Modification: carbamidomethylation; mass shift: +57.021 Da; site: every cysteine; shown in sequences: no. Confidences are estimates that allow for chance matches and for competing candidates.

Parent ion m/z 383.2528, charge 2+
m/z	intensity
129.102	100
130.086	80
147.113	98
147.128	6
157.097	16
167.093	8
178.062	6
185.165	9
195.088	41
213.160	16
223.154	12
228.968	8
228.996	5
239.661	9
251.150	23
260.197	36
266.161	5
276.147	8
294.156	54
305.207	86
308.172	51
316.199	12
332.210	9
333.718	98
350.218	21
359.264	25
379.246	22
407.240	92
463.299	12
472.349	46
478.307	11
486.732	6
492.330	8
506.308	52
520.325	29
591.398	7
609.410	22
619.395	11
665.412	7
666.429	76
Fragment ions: 129.102 = a2+, 130.086 = y1-NH3+, 147.113 = y1+, 157.097 = b2+, 167.093 = internal-GH-CO, 185.165 = internal-LV-CO, 195.088 = internal-GH, 213.160 = internal-LV, 223.154 = internal-HL-CO, 251.150 = internal-HL, 260.197 = y2+, 266.161 = a3+, 276.147 = b3-H2O+, 294.156 = b3+, 305.207 = y5++, 308.172 = internal-GHL, 333.718 = y6++, 350.218 = internal-HLV, 359.264 = y3+, 379.246 = a4+, 407.240 = b4+, 472.349 = y4+, 506.308 = b5+, 591.398 = a6+, 609.410 = y5+, 619.395 = b6+, 666.429 = y6+
Top hit: VGHLVLK [high, 99%]
PTMs: none | Chemical formula: C36H64N10O8 | Share of listed intensity explained: 90% | Bonds covered: 6 of 6 | Measured neutral mass: 764.491 Da | Order not shown by the fragments: none

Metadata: The protein sample was treated with trypsin for digestion. Tandem mass spectra were obtained on Orbitrap Exploris 480 by means of HCD fragmentation.